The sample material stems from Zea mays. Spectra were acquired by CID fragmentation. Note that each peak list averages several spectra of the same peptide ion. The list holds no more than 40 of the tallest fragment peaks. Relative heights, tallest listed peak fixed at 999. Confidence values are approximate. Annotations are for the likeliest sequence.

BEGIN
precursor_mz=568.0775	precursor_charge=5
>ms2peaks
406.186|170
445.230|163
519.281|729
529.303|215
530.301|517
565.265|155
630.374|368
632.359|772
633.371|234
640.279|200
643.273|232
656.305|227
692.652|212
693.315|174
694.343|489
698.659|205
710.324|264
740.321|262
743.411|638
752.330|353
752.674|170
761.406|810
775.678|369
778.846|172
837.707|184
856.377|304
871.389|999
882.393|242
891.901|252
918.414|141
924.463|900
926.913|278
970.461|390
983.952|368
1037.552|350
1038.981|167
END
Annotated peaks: y7 at 871.389, y8 at 970.461, y16^2 at 926.913, y18^3 at 698.659, y20^3 at 775.678, y22^3 at 837.707, y15-H2O^2 at 882.393
Sequence: LIVDAAC[Carbamidomethyl]QLAAHDHDVHVFTSHHDK
Estimated confidence: probable
Modifications: carbamidomethylation on C7
Formula: C123H186N38O38S
Intensity explained: 21%
Backbone bonds with an ion: 6 of 24
Residues whose order the peaks leave open: L1-V3, D4-A5, A6-C7, Q8-L9, A10-H17, F19-K25